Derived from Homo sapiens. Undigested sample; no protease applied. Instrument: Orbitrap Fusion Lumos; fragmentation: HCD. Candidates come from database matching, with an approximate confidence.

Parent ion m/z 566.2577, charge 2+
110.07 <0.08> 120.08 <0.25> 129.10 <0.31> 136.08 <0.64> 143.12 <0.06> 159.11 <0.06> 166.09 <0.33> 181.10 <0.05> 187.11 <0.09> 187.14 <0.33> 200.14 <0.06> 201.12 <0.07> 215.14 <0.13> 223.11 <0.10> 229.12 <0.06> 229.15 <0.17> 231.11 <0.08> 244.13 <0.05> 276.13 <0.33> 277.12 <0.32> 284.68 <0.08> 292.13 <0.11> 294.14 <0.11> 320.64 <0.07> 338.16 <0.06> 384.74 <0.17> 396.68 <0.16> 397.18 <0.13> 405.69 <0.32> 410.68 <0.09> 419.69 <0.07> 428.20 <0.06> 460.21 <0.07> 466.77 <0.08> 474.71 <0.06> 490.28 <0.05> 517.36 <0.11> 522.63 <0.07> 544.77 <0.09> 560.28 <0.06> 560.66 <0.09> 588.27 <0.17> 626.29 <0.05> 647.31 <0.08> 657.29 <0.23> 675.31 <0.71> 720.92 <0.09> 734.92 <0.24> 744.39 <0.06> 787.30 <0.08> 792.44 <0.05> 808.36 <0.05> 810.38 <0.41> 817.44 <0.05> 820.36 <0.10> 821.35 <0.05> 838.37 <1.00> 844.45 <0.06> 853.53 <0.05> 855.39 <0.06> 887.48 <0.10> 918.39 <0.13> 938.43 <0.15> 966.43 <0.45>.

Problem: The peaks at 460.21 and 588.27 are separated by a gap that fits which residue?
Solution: The difference is 128.06, which corresponds to glutamine (Q), residue mass 128.06.

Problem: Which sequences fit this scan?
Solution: TSRDQSYQF (99%)

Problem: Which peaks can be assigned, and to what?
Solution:
166.09  y1
294.14  y2
460.21  b4
588.27  b5
675.31  b6
338.16  b6++
838.37  b7
419.69  b7++
966.43  b8
276.13  y2-H2O
277.12  y2-NH3
657.29  b6-H2O
820.36  b7-H2O
410.68  b7-H2O++
474.71  b8-H2O++
560.28  a5
647.31  a6
810.38  a7
938.43  a8
292.13  int. YQ
120.08  Imm-F
136.08  Imm-Y

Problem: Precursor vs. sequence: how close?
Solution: Calc. m/z 566.2569, error +1.4 ppm.

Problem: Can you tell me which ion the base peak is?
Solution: m/z 838.37, ion b7, the first 7 residues (TSRDQSY), charge 1+.